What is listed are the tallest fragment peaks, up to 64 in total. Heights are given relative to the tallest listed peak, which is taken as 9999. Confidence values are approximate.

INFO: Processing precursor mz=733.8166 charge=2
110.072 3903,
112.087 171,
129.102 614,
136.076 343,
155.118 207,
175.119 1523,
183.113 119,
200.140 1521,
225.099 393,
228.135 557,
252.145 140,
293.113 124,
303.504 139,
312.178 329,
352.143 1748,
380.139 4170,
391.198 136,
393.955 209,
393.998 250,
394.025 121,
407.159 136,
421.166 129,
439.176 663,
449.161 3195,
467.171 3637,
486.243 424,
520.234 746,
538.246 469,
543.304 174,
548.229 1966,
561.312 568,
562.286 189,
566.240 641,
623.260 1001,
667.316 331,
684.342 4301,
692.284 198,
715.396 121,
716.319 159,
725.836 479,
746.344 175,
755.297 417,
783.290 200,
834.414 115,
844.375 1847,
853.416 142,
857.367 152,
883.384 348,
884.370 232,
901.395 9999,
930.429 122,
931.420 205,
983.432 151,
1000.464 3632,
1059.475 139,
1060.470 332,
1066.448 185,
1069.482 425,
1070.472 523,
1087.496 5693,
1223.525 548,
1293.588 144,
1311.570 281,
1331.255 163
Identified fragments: Imm-H = 110.07, Imm-R-NH3 = 112.09, y1 = 175.12, HS internal = 225.10, y2 = 312.18, a3 = 352.14, b3 = 380.14, a4 = 439.18, b4-H2O = 449.16, b4 = 467.17, y4 = 486.24, a5 = 538.25, b5-H2O = 548.23, b5 = 566.24, b6 = 623.26, y6-NH3 = 667.32, y6 = 684.34, a7 = 755.30, b7 = 783.29, y7 = 844.38, y8-H2O = 883.38, y8-NH3 = 884.37, y8 = 901.40, y9-NH3 = 983.43, y9 = 1000.46, y10-H2O = 1069.48, y10-NH3 = 1070.47, y10 = 1087.50
Interpretation: C[Pyro-carbamidomethyl]VHSVGC[Carbamidomethyl]PTSSHR (prob. 70%) / something else (prob. 30%)
Observed mass: 1465.619 Da

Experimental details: The sample derives from Schistosoma mansoni. Experimental condition: material: esophageal fragment; time: adult, 45 days after mouse infection. The protein sample was treated with trypsin for digestion.